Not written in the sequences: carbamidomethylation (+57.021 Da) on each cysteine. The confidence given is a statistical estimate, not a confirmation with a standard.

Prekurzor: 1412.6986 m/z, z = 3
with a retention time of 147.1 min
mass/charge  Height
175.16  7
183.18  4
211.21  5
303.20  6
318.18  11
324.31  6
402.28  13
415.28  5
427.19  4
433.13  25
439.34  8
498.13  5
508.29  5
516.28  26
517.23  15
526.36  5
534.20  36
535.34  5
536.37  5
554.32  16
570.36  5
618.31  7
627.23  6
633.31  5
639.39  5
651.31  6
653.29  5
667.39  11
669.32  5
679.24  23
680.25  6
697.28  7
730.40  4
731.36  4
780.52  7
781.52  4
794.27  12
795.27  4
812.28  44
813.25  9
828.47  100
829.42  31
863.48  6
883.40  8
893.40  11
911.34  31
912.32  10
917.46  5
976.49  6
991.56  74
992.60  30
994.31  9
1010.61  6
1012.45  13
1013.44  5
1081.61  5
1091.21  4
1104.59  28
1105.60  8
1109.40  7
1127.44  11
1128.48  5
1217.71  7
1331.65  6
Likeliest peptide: [Delta:H(2)C(2)]-M[Oxidation]GSDTYDVTDPVIPILDDILTEAADTTNIIYPLTDVQR
Estimated confidence: good
Theoretical neutral mass: 4235.0719 Da
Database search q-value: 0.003
Assigned peaks:
828.47  y7
991.56  y8
812.28  b7
534.20  b5
911.34  b8
829.42  y7 M+1
992.60  y8 M+1
1104.59  y9
516.28  b5-H2O
433.13  b4
679.24  b6-H2O
402.28  y3
1012.45  b9
794.27  b7-H2O
893.40  b8-H2O
318.18  b3
1127.44  b10
912.32  b8 M+1
813.25  b7 M+1
994.31  b9-H2O
1105.60  y9 M+1
883.40  a8
175.16  y1
1109.40  b10-H2O
618.31  y5
697.28  b6
1217.71  y10
1331.65  y11
303.20  y2
680.25  b6-H2O M+1
535.34  b5 M+1
1013.44  b9 M+1
1128.48  b10 M+1
731.36  y6
795.27  b7-H2O M+1

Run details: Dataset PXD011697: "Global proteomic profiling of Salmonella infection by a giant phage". Species sampled: Salmonella phage SPN3US. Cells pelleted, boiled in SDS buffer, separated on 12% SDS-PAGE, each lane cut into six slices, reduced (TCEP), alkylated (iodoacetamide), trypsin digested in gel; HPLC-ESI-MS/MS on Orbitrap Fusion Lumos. Recorded for this sample: material: cells; medium: M9CA medium with glucose. Digest: trypsin. Acquisition was done on Orbitrap Fusion Lumos. The fragment scans are low resolution (about ±0.5 m/z).